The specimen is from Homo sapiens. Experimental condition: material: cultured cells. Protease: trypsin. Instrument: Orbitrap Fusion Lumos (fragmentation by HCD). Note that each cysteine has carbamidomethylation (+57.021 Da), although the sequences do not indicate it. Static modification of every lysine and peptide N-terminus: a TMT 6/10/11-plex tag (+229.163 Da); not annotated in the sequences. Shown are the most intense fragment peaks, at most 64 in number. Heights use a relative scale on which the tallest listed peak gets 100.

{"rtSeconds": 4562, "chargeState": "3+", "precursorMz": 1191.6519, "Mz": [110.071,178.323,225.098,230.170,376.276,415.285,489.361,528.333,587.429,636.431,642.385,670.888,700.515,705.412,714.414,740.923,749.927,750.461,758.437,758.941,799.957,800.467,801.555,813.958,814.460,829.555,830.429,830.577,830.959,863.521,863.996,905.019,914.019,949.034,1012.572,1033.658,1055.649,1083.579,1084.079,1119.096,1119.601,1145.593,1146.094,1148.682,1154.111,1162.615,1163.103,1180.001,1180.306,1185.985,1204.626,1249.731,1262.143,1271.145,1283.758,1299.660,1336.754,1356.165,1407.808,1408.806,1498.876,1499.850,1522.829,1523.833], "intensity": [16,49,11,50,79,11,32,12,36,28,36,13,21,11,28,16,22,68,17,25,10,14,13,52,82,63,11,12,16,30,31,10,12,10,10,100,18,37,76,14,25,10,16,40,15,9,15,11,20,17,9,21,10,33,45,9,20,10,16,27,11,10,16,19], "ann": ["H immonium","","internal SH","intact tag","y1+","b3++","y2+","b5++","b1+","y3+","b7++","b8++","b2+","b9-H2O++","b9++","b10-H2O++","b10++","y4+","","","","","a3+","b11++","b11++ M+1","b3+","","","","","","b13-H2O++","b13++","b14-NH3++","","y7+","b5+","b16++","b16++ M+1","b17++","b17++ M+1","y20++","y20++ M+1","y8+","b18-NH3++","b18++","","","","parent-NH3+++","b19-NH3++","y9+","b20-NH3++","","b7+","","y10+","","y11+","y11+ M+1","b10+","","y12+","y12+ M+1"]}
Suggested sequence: KIEPELDGSAQVTSHDASTN[Deamidated]GLINFIK
Match probability: 0.98
Modifications: deamidation on N20
Elemental formula: C149[13C]12H261N36[15N]3O51
Bonds covered: 20 of 26
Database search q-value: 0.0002
Organism: Homo sapiens
Precursor neutral mass: 3571.934 Da
Order taken from the database: P4-E5, L6-D7, V12-T13, S14-H15, G21-I23